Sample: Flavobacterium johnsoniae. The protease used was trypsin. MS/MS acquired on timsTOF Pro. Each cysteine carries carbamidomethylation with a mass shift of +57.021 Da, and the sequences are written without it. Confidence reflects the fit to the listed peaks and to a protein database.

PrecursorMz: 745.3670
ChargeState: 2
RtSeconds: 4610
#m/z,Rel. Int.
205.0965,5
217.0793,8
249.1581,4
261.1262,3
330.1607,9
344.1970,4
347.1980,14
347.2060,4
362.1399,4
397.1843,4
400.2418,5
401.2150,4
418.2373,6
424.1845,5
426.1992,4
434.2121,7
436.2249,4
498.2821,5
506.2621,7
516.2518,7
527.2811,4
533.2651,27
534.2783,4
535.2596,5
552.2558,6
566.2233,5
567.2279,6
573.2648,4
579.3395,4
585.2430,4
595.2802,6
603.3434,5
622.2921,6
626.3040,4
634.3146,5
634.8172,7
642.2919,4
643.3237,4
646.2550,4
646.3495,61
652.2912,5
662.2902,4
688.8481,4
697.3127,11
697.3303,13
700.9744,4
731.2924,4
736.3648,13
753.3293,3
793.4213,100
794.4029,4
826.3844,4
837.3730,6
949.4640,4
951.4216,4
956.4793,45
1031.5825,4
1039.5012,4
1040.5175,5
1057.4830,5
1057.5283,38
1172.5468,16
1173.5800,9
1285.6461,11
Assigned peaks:
mz,ion
347.2060,y3
418.2373,y4
533.2651,y5
646.3495,y6
793.4213,y7
956.4793,y8
1057.5283,y9
1172.5468,y10
1285.6461,y11
643.3237,y11^2
205.0965,b2
697.3127,b6
401.2150,y4-NH3
1039.5012,y9-H2O
1040.5175,y9-NH3
634.3146,y11-H2O^2
634.8172,y11-NH3^2
516.2518,b5-H2O
826.3844,b7-H2O
736.3648,precursor-H2O^2
217.0793,internal-DT
Candidate peptides:
* GFLDTYFIDATAR 0.99
PTMs: none | Elemental formula: C69H100N16O21 | Calculated mass: 1488.7249 Da | Precursor mass error: -3.7 ppm | Matched intensity: 63% | Source protein: SusC-like TonB-dependent receptor (Fjoh_0403, A5FMY7) | Residues: 643-655 | Taxon: Flavobacterium johnsoniae | Measured neutral mass: 1488.719 Da | Residues whose order the peaks leave open: G1-F2, T11-R13